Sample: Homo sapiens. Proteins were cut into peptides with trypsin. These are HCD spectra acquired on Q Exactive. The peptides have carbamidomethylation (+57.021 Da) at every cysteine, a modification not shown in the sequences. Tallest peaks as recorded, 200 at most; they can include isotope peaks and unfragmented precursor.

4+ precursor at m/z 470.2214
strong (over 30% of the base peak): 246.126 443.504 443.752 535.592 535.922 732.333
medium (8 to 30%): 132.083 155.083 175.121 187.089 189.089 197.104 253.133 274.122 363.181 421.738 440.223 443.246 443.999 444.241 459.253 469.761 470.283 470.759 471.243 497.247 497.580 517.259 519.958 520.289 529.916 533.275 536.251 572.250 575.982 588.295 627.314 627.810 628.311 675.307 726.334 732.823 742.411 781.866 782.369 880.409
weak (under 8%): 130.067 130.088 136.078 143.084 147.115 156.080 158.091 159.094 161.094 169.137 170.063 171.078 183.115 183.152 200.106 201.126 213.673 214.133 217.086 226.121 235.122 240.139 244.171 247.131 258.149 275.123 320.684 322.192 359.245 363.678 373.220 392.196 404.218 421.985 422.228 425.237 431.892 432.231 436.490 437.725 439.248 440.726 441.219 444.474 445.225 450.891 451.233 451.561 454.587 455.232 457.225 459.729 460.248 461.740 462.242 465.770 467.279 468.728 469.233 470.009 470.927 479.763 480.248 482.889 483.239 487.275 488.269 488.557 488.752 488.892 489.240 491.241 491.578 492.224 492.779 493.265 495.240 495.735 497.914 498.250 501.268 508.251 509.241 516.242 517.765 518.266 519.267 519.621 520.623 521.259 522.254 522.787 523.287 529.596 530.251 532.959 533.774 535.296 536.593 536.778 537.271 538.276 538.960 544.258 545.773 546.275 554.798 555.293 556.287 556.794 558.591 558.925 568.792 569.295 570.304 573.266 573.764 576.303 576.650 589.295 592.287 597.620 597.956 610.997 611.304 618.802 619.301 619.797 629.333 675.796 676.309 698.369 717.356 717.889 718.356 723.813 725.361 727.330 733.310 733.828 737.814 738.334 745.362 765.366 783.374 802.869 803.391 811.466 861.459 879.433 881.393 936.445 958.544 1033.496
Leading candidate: SWDGNREPGPGHEHFR, 99%
Mods: none
Elemental formula: C81H112N28O25
Cleavages seen: 12 of 15
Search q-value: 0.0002
Protein match: pre-mRNA 3' end processing protein WDR33 (WDR33, Q9C0J8)
Position in protein: 1181-1196
Taxon: Homo sapiens
Measured neutral mass: 1876.856 Da
Peptide ends: one end was not made by the enzyme
Annotated peaks:
- 535.592: y14^3
- 535.922: y14^3+i
- 246.126: a2
- 497.247: y13^3
- 497.580: y13^3+i
- 175.121: y1
- 782.369: y6
- 588.295: y4
- 517.259: y9^2
- 440.223: y7^2
- 274.122: b2
- 459.253: y3
- 363.181: y5^2
- 517.765: y9^2+i
- 725.361: y5
- 497.914: y13^3+2i
- 159.094: immonium W
- 440.726: y7^2+i
- 783.374: y6+i
- 247.131: a2+i
- 589.295: y4+i
- 745.362: y13^2
- 322.192: y2
- 879.433: y7
- 597.956: y15^3+i
- 573.764: y10-NH3^2+i
- 498.250: y13^3+3i
- 518.266: y9^2+2i
- 573.266: y10-NH3^2
- 459.729: y8-H2O^2
- 597.620: y15^3
- 802.869: y14^2
- 936.445: y8
- 275.123: b2+i
- 508.251: y9-H2O^2
- 1033.496: y9